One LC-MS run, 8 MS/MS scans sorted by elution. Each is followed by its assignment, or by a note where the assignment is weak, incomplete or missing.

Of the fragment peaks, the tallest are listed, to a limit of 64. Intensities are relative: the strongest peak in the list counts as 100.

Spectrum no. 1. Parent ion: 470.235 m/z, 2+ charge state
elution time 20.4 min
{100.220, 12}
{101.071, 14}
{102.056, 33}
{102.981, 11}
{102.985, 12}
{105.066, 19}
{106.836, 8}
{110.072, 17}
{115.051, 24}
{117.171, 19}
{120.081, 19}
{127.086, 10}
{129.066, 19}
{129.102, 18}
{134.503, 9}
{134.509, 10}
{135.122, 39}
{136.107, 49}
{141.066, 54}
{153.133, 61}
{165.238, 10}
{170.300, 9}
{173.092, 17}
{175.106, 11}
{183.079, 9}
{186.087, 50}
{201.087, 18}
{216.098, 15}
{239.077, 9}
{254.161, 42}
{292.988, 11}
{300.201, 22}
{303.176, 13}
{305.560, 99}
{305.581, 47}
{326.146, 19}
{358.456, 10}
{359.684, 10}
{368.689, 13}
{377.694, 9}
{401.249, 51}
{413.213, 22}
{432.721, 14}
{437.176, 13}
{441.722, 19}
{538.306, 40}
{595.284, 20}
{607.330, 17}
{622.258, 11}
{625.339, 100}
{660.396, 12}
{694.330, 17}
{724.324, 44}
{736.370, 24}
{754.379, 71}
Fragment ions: 153.133 (y1 +K[+6.0201]); 300.201 (y2 +F); 401.249 (y3 +T); 538.306 (y4 +H); 625.339 (y5 +S); 754.379 (y6 +E); 377.694 (y6^2); 413.213 (y7^2 +A); 441.722 (y8^2 +G); 115.051 (b2 +GG); 186.087 (b3 +A); 135.122 (y1-H2O); 136.107 (y1-NH3); 607.330 (y5-H2O); 736.370 (y6-H2O); 368.689 (y6-H2O^2); 432.721 (y8-H2O^2); 622.258 (b7-H2O); 101.071 (int(GA-CO)); 129.066 (int(GA)); 173.092 (int(AE-CO)); 201.087 (int(AE)); 326.146 (int(SHT)); 102.056 (immonium E); 110.072 (immonium H); 120.081 (immonium F)
Leading candidate: GGAESHTFK[+6.0201]
Probability: 0.99

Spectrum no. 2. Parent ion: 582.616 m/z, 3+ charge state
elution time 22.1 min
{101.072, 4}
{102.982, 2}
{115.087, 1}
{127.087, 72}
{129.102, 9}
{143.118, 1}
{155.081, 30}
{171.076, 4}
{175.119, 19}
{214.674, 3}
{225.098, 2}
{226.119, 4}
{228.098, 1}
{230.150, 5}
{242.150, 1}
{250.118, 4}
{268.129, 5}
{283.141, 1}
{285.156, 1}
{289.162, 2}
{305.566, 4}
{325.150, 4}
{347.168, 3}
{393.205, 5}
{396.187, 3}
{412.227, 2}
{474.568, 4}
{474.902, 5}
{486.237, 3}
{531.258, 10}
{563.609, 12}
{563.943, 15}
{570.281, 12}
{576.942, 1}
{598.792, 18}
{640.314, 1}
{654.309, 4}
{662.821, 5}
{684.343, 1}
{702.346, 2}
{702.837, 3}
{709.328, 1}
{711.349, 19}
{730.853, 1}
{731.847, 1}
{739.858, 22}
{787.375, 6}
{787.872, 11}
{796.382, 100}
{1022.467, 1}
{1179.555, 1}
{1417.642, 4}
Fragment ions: 175.119 (y1 +R); 347.168 (y3 +GD); 393.205 (y7^2); 486.237 (y9^2 +GE); 570.281 (y11^2 +PA); 598.792 (y12^2 +G); 662.821 (y13^2 +Q); 711.349 (y14^2 +P); 739.858 (y15^2 +G); 796.382 (y16^2 +P[+15.9949]); 531.258 (y16^3); 563.609 (y17^3 +P); 155.081 (b2 +GP); 268.129 (b3 +P[+15.9949]); 325.150 (b4 +G); 640.314 (y6-NH3); 1179.555 (y12-NH3); 654.309 (y13-NH3^2); 702.346 (y14-H2O^2); 702.837 (y14-NH3^2); 730.853 (y15-H2O^2); 787.375 (y16-H2O^2); 787.872 (y16-NH3^2); 250.118 (b3-H2O); 127.087 (a2); 576.942 (precursor-NH3^3); 171.076 (int(P[+15.9949]G)); 226.119 (int(PQ)); 283.141 (int(GPQ)); 396.187 (int(P[+15.9949]GPQ)); 101.072 (immonium Q); 563.943 (y17^3 M+1)
Leading candidate: GPP[+15.9949]GPQGPAGEQGPRGDR
Probability: 0.90

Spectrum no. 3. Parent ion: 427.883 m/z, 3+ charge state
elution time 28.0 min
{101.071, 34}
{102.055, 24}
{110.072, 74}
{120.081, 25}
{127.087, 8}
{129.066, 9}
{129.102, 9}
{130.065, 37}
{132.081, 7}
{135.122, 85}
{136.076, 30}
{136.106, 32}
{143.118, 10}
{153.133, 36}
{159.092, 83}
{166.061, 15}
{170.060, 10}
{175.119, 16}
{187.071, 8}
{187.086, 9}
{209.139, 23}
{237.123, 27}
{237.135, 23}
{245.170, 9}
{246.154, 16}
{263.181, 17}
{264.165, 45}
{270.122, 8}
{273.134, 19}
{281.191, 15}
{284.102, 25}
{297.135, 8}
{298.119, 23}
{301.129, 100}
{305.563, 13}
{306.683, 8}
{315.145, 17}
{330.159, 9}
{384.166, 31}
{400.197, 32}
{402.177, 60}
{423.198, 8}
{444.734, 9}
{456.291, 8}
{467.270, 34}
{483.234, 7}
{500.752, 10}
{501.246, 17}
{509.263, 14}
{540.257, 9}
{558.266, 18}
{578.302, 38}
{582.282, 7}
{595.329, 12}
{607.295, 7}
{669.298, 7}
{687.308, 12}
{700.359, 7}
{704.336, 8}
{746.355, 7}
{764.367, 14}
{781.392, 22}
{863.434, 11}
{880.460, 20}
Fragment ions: 153.133 (y1 +K[+6.0201]); 281.191 (y2 +Q); 467.270 (y3 +W); 595.329 (y4 +Q); 781.392 (y6 +GE); 880.460 (y7 +V); 509.263 (y8^2 +H); 402.177 (b3 +TYH); 501.246 (b4 +V); 558.266 (b5 +G); 687.308 (b6 +E); 135.122 (y1-H2O); 136.106 (y1-NH3); 263.181 (y2-H2O); 264.165 (y2-NH3); 578.302 (y4-NH3); 764.367 (y6-NH3); 863.434 (y7-NH3); 500.752 (y8-NH3^2); 582.282 (y9-NH3^2); 384.166 (b3-H2O); 483.234 (b4-H2O); 540.257 (b5-H2O); 669.298 (b6-H2O); 237.123 (a2); 187.071 (int(GE)); 209.139 (int(HV-CO)); 237.135 (int(HV)); 273.134 (int(YH-CO)); 301.129 (int(YH)); 315.145 (int(QW)); 400.197 (int(YHV)); 423.198 (int(HVGE)); 101.071 (immonium Q); 102.055 (immonium E); 110.072 (immonium H); 136.076 (immonium Y); 159.092 (immonium W)
Leading candidate: TYHVGEQWQK[+6.0201]
Probability: 0.99

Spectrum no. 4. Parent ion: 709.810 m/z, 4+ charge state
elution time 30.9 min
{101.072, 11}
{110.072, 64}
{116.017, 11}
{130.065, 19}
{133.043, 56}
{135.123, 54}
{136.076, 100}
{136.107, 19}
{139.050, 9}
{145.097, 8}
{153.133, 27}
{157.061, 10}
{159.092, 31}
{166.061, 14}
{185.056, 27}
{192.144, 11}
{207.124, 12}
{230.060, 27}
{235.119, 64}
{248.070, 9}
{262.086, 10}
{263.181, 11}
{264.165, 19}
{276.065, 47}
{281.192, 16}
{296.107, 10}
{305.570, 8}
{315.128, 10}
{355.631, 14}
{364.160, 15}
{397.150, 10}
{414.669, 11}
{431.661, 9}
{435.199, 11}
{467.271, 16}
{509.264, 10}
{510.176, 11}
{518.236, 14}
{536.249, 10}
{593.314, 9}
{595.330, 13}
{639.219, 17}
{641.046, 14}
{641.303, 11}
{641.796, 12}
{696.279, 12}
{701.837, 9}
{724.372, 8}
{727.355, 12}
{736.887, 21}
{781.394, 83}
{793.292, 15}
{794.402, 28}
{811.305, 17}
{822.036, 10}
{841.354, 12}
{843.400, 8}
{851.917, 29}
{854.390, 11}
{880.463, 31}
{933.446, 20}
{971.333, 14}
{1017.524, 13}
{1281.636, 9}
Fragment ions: 153.133 (y1 +K[+6.0201]); 281.192 (y2 +Q); 467.271 (y3 +W); 595.330 (y4 +Q); 724.372 (y5 +E); 781.394 (y6 +G); 880.463 (y7 +V); 1017.524 (y8 +H); 509.264 (y8^2); 1281.636 (y10 +TY); 736.887 (y12^2 +GK[+6.0201]); 794.402 (y13^2 +D); 851.917 (y14^2 +D); 933.446 (y15^2 +Y); 822.036 (y20^3); 854.390 (y21^3 +P); 641.046 (y21^4); 276.065 (b2 +C[+57.0215]D); 510.176 (b4 +PH); 639.219 (b5 +E); 355.631 (b6^2 +A); 811.305 (b7 +T); 971.333 (b8 +C[+57.0215]); 135.123 (y1-H2O); 136.107 (y1-NH3); 263.181 (y2-H2O); 264.165 (y2-NH3); 843.400 (y14-NH3^2); 793.292 (b7-H2O); 397.150 (b7-H2O^2); 133.043 (a1); 248.070 (a2); 192.144 (int(GK[+6.0201])); 207.124 (int(PH-CO)); 235.119 (int(PH)); 262.086 (int(TC[+57.0215])); 315.128 (int(GEQ)); 364.160 (int(PHE)); 435.199 (int(PHEA)); 536.249 (int(PHEAT)); 696.279 (int(PHEATC[+57.0215])); 101.072 (immonium Q); 110.072 (immonium H); 136.076 (immonium Y); 159.092 (immonium W); 641.303 (y21^4 M+1)
Leading candidate: C[+57.0215]DPHEATC[+57.0215]YDDGK[+6.0201]TYHVGEQWQK[+6.0201]
Probability: 0.99

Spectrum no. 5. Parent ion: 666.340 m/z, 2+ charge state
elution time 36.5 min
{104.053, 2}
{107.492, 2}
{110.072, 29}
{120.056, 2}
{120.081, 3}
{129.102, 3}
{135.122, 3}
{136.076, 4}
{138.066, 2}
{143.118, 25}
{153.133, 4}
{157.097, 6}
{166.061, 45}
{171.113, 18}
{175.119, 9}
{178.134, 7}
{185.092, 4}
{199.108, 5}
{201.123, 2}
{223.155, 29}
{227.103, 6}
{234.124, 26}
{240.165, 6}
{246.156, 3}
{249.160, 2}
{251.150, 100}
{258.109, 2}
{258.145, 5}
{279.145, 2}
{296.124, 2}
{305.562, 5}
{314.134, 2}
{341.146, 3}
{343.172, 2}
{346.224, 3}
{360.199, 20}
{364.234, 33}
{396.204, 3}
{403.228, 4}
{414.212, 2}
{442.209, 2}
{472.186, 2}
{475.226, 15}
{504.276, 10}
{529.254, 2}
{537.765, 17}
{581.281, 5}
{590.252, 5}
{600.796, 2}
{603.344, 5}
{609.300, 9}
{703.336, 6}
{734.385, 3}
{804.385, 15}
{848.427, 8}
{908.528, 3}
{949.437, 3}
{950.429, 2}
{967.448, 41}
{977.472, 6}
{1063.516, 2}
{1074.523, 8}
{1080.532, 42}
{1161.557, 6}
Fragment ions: 153.133 (y1 +K[+6.0201]); 240.165 (y2 +S); 403.228 (y3 +Y); 504.276 (y4 +T); 603.344 (y5 +V); 734.385 (y6 +M); 848.427 (y7 +N); 977.472 (y8 +E); 1074.523 (y9 +P); 537.765 (y9^2); 1161.557 (y10 +S); 581.281 (y10^2); 171.113 (b2 +AV); 258.145 (b3 +S); 135.122 (y1-H2O); 529.254 (y9-NH3^2); 143.118 (a2); 296.124 (int(SPE-H2O)); 314.134 (int(SPE)); 341.146 (int(PEN)); 472.186 (int(PENM)); 104.053 (immonium M); 136.076 (immonium Y)
Leading candidate: AVSPENMVTYSK[+6.0201]
Probability: 0.90

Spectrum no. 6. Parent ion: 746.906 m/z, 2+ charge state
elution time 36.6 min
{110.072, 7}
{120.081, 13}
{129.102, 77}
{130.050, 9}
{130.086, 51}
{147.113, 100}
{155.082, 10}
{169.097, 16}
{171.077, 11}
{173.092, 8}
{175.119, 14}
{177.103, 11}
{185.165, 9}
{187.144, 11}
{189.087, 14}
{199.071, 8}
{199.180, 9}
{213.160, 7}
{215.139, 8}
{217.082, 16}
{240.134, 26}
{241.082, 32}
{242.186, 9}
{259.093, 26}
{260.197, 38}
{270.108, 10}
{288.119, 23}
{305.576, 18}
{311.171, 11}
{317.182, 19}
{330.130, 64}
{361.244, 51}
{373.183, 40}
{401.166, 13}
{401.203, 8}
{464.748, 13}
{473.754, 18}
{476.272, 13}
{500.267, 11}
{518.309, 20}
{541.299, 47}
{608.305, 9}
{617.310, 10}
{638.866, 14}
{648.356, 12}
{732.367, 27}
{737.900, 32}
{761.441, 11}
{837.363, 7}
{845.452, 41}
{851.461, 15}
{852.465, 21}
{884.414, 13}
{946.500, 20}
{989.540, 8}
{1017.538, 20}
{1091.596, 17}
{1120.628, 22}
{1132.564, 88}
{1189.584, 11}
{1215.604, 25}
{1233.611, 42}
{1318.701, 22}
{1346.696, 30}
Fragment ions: 147.113 (y1 +K); 260.197 (y2 +L); 361.244 (y3 +T); 476.272 (y4 +D); 648.356 (y6 +TA); 761.441 (y7 +L); 1120.628 (y10 +PYV); 638.866 (y11^2 +R); 217.082 (b2 +SQ[+0.9840]); 373.183 (b3 +R); 732.367 (b6 +PYV); 845.452 (b7 +L); 946.500 (b8 +T); 473.754 (b8^2); 1017.538 (b9 +A); 1132.564 (b10 +D); 1233.611 (b11 +T); 617.310 (b11^2); 1346.696 (b12 +L); 129.102 (y1-H2O); 130.086 (y1-NH3); 242.186 (y2-H2O); 199.071 (b2-H2O); 464.748 (b8-H2O^2); 500.267 (b9-H2O^2); 1215.604 (b11-H2O); 608.305 (b11-H2O^2); 189.087 (a2); 989.540 (a9); 1318.701 (a12); 737.900 (precursor-H2O^2); 155.082 (int(TA-H2O)); 173.092 (int(TA)); 185.165 (int(VL-CO)); 187.144 (int(LT-CO)); 213.160 (int(VL)); 215.139 (int(LT)); 270.108 (int(TAD-H2O)); 288.119 (int(TAD)); 401.203 (int(LTAD))
Leading candidate: SQ[+0.9840]RPYVLTADTLK
Probability: 0.95

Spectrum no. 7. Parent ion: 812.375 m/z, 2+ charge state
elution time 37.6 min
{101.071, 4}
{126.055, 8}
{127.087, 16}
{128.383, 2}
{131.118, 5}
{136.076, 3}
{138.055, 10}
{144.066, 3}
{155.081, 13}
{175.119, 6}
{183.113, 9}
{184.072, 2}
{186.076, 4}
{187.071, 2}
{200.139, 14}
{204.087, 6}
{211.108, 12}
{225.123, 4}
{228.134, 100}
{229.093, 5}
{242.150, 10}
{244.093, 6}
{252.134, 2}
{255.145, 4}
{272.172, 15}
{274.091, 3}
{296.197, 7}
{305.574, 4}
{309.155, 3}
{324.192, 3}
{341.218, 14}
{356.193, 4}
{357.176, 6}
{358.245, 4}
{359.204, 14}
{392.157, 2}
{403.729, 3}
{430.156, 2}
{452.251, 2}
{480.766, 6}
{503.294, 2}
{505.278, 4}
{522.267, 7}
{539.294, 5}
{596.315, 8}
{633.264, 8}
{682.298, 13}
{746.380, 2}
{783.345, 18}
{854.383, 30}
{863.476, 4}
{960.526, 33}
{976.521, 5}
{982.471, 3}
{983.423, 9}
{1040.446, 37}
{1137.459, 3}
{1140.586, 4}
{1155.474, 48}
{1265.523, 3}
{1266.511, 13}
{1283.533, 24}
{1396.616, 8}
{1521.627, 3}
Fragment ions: 175.119 (y1 +R); 272.172 (y2 +P); 359.204 (y3 +S); 522.267 (y4 +Y); 682.298 (y5 +C[+57.0215]); 783.345 (y6 +T); 854.383 (y7 +A); 983.423 (y8 +E); 1040.446 (y9 +G); 1155.474 (y10 +D); 1283.533 (y11 +Q); 1396.616 (y12 +I); 228.134 (b2 +LN); 341.218 (b3 +I); 255.145 (y2-NH3); 1137.459 (y10-H2O); 1266.511 (y11-NH3); 633.264 (y11-H2O^2); 211.108 (b2-NH3); 324.192 (b3-NH3); 452.251 (b4-NH3); 200.139 (a2); 187.071 (int(GE)); 242.150 (int(IQ)); 244.093 (int(QD)); 356.193 (int(NIQ)); 357.176 (int(IQD)); 430.156 (int(QDGE)); 101.071 (immonium Q); 136.076 (immonium Y)
Leading candidate: LNIQDGEATC[+57.0215]YSPR
Probability: 0.99

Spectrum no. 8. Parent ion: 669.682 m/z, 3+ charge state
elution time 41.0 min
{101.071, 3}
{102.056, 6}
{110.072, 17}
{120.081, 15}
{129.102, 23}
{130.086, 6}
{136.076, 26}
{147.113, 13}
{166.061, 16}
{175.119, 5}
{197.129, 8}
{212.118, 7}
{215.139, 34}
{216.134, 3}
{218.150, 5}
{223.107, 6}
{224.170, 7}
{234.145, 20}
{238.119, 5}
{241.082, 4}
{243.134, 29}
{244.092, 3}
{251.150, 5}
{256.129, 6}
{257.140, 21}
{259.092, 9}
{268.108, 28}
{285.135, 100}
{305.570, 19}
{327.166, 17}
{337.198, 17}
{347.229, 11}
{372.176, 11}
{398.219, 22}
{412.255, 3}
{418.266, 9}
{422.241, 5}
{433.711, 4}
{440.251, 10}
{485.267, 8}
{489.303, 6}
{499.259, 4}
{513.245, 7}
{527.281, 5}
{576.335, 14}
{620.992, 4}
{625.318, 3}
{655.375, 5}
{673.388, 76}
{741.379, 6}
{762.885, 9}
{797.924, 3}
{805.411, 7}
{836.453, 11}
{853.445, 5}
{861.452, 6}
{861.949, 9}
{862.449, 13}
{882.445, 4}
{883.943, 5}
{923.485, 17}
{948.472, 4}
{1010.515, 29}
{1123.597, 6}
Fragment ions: 147.113 (y1 +K); 234.145 (y2 +S); 347.229 (y3 +L); 418.266 (y4 +A); 489.303 (y5 +A); 576.335 (y6 +S); 673.388 (y7 +P); 337.198 (y7^2); 836.453 (y8 +Y); 923.485 (y9 +S); 1010.515 (y10 +S); 1123.597 (y11 +L); 805.411 (y15^2); 861.949 (y16^2 +L); 285.135 (b2 +FH); 398.219 (b3 +L); 513.245 (b4 +D); 499.259 (b8^2); 129.102 (y1-H2O); 130.086 (y1-NH3); 216.134 (y2-H2O); 655.375 (y7-H2O); 433.711 (b7-H2O^2); 257.140 (a2); 238.119 (int(PSA-H2O)); 244.092 (int(N[+0.9840]Q)); 251.150 (int(HL)); 256.129 (int(PSA)); 327.166 (int(PSAA)); 440.251 (int(PSAAL)); 527.281 (int(PSAALS)); 101.071 (immonium Q); 110.072 (immonium H); 120.081 (immonium F); 136.076 (immonium Y); 862.449 (y16^2 M+1)
Leading candidate: FHLDKN[+0.9840]QLSSYPSAALSK
Probability: 0.70
Close rivals: FHLDKNQ[+0.9840]LSSYPSAALSK (confidence 0.15); FHLDKNQLSSYPSAALSK picked at isotope +1 (confidence 0.05)

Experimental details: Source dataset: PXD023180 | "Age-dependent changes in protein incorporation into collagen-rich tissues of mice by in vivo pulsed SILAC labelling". The sample under study is from Mus musculus. The sample: treatment: pulsed SILAC heavy lysine diet. Proteins were subjected to digestion with trypsin. The peptide ions were fragmented by HCD.